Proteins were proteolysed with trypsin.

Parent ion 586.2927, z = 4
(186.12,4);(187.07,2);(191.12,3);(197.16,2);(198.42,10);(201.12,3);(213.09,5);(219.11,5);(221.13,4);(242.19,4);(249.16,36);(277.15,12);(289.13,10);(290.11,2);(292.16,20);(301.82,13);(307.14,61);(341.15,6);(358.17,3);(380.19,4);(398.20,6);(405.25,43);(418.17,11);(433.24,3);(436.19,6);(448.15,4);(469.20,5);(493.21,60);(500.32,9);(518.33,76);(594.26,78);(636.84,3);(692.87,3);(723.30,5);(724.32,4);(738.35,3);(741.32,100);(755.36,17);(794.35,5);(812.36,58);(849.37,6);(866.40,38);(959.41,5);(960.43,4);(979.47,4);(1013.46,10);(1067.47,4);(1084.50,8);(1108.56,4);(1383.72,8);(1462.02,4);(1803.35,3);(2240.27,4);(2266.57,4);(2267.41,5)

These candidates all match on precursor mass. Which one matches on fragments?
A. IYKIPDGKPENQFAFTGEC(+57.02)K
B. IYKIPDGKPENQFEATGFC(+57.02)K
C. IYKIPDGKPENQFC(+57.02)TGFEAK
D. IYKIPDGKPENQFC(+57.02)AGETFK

Option A.

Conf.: 0.99
Assigned peaks:
741.32,y6
594.26,y5
518.33,b4
307.14,y2
493.21,y4
812.36,y7
405.25,b3
249.16,a2
292.16,int(YK)
277.15,b2
418.17,y3-H2O
289.13,y2-H2O
500.32,b4-H2O
1383.72,b12
341.15,int(PEN)
398.20,int(PDGK)
436.19,y3
794.35,y7-H2O
469.20,int(PENQ)
213.09,int(PD)
219.11,int(FA)
186.12,int(GK)
242.19,int(KI)
448.15,int(TGEC(+57.02))
191.12,int(FA-CO)
187.07,int(GE)
290.11,y2-NH3